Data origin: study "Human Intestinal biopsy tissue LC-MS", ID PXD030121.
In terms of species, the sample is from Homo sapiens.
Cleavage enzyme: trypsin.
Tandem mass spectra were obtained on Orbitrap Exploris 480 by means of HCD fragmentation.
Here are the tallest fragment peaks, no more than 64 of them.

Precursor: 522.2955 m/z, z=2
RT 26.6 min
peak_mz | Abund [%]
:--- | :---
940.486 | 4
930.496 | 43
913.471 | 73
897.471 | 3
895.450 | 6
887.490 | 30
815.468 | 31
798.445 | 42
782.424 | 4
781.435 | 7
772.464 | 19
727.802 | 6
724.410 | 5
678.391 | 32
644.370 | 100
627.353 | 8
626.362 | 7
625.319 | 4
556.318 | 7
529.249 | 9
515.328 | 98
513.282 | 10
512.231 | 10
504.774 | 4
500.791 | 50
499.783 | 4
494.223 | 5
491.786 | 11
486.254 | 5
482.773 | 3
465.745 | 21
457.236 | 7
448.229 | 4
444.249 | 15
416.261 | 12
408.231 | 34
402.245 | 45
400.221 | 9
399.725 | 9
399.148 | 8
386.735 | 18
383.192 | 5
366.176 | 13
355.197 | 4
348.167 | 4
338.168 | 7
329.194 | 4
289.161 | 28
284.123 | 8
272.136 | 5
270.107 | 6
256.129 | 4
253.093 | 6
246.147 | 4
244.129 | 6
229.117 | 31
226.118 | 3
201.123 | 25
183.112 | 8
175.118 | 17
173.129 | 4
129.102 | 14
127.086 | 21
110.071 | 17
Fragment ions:
- y1, 175.118
- a2, 201.123
- b2, 229.117
- b4-H2O²⁺, 256.129
- y2-NH3, 272.136
- y2, 289.161
- b3-NH3, 383.192
- y6-NH3²⁺, 399.725
- b3, 400.221
- y3, 402.245
- y7-NH3²⁺, 457.236
- b4-NH3, 512.231
- y4, 515.328
- b5-NH3, 625.319
- y5-H2O, 626.362
- y5, 644.370
- y6-NH3, 798.445
- y6, 815.468
- y7-NH3, 913.471
- y7, 930.496
Plausible peptides:
1. IDK[+43.0058]ELINR, more likely than not, 70%
2. [+43.0058]-IDKELINR, less likely, 15%
Same sequence; the site is what is uncertain.